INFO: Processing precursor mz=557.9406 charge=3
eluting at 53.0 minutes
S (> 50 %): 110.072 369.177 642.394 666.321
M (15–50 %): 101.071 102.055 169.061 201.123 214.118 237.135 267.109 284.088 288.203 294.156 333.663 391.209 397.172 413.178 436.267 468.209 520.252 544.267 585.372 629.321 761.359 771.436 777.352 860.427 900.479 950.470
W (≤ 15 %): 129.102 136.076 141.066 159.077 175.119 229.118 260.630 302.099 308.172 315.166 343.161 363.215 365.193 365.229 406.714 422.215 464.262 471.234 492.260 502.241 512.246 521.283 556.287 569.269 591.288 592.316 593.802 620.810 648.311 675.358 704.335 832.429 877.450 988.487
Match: EGDIAVHGVQPGVHEAG - high, 99%
Formula: C71H110N22O25 | Monoisotopic mass: 1670.8012 Da | Mass error: -0.8 ppm | Protein match: Suprabasin (SBSN, Q6UWP8) | Residues: 436-452 | Neutral mass: 1670.800 Da | Stretches of unproven order: E1-D3, G8-Q10, H14-G17
Marked peaks:
| m/z | ion |
|---|---|
| 101.07 | immonium Q |
| 102.06 | a1 |
| 110.07 | immonium H |
| 159.08 | a2 |
| 169.06 | b2-H2O |
| 201.12 | internal-DI-CO |
| 229.12 | internal-DI |
| 237.14 | internal-VH |
| 267.11 | internal-HE |
| 284.09 | b3-H2O |
| 294.16 | internal-VHG |
| 302.10 | b3 |
| 308.17 | internal-AVH |
| 333.66 | y7 2+ |
| 365.19 | internal-AVHG |
| 391.21 | internal-PGVH |
| 397.17 | b4-H2O |
| 413.18 | y4 |
| 422.22 | internal-HGVQ |
| 468.21 | b5-H2O |
| 512.25 | y5 |
| 520.25 | internal-PGVHE |
| 544.27 | y11 2+ |
| 569.27 | y6 |
| 591.29 | internal-PGVHEA |
| 593.80 | y12 2+ |
| 620.81 | y13-NH3 2+ |
| 629.32 | y13 2+ |
| 648.31 | y7-H2O |
| 666.32 | y7 |
| 704.34 | b7-H2O |
| 761.36 | b8-H2O |
| 777.35 | y8-NH3 |
| 860.43 | b9-H2O |
| 950.47 | y10 |
| 988.49 | b10-H2O |

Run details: Organism: Homo sapiens. Recorded for this sample: material: saliva; clinical group: healthy; fraction: 7. The spectra were recorded with HCD fragmentation.